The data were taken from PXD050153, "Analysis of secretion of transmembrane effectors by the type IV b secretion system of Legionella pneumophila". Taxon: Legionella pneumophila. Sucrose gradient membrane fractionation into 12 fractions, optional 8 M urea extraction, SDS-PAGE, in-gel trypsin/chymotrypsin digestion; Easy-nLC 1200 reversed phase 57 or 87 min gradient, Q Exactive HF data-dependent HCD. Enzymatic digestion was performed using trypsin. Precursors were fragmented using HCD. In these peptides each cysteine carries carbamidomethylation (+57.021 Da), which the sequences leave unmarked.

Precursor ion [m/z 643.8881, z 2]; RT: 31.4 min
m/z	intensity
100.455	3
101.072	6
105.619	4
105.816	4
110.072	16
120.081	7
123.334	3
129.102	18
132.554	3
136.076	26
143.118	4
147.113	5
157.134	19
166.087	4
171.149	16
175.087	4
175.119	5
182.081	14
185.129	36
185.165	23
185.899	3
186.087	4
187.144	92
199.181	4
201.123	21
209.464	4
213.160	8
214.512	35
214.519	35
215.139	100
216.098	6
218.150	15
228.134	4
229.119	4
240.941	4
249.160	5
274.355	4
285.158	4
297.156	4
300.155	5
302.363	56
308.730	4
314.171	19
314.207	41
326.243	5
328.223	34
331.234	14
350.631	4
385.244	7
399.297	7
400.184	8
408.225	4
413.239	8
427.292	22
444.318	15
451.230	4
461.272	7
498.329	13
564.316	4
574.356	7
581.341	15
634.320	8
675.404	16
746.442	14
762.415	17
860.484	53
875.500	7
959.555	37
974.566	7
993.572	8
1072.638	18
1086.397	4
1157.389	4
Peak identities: 129.10 (y1-H2O+), 147.11 (y1+), 187.14 (a2+), 215.14 (b2+), 285.16 (internal VNA), 326.24 (internal LLV), 328.22 (b3+), 399.30 (a4+), 427.29 (b4+), 461.27 (y4+), 574.36 (y5+), 675.40 (y6+), 746.44 (y7+), 860.48 (y8+), 959.56 (y9+), 1072.64 (y10+)
Candidates:
- TLLVNATINTVK - secure, 99%
Modified residues: none | Chemical formula: C57H103N15O18 | Monoisotopic mass: 1285.7606 Da | Precursor mass error: +0.9 ppm | Intensity explained: 41% | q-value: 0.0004